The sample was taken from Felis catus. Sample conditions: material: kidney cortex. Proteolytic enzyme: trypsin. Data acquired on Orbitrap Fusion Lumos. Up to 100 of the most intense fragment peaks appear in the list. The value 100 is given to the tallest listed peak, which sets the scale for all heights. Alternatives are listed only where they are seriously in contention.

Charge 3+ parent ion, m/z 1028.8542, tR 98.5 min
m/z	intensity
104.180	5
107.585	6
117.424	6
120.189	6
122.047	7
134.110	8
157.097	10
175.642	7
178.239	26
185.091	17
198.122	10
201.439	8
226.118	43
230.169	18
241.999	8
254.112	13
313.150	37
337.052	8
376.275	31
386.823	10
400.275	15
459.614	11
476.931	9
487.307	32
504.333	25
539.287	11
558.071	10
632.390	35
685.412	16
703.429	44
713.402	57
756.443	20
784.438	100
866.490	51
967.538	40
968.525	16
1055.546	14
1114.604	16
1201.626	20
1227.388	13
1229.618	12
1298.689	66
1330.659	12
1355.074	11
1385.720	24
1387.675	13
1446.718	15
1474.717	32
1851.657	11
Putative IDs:
1. [TMT6plex]-LGSPEAPSSSSTGSPQSPSFTYAQQK[TMT6plex] - 0.99
Mass error: -1.5 ppm | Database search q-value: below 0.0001 | Taxon: Felis catus | Measured neutral mass: 3083.541 Da
Ions assigned: [(157.097, "SP-CO internal"), (185.091, "SP internal"), (198.122, "PQ-CO internal"), (226.118, "PQ internal"), (230.169, "whole tag"), (313.150, "SPQ internal"), (376.275, "y1"), (400.275, "b2"), (487.307, "b3"), (504.333, "y2"), (632.390, "y3"), (685.412, "y4-H2O"), (703.429, "y4"), (713.402, "b5"), (756.443, "a6"), (784.438, "b6"), (866.490, "y5"), (967.538, "y6"), (968.525, "b8"), (1055.546, "b9"), (1114.604, "y7"), (1201.626, "y8"), (1229.618, "b11"), (1298.689, "y9"), (1330.659, "b12"), (1385.720, "y10"), (1387.675, "b13"), (1446.718, "a14"), (1474.717, "b14")]